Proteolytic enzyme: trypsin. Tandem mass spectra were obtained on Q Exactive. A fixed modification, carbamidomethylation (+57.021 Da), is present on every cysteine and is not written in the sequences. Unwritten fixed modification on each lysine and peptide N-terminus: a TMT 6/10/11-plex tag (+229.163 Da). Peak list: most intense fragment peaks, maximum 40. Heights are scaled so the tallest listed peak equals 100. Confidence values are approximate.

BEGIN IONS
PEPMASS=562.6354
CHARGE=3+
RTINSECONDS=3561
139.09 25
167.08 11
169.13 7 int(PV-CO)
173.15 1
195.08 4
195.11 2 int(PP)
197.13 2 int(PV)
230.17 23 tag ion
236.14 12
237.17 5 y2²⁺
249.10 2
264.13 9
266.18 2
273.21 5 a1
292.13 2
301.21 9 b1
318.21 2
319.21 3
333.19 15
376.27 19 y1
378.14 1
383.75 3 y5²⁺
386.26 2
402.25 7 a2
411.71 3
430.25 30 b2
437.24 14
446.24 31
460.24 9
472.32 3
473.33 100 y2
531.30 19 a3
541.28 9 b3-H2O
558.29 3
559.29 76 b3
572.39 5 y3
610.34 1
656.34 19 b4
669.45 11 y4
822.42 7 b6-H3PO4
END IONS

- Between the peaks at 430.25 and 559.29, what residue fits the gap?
  Between the peaks lies a gap of 129.04, matching glutamate (E), for which the residue mass is 129.04.

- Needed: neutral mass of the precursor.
  M = (m/z − 1.00728) × 3 = 1684.884 Da.

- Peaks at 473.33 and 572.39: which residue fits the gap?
  The residue mass of valine (V) is 99.07, which matches the gap of 99.06.

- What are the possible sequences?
  AEEPPS[Phospho]PPVPK (confidence 99%)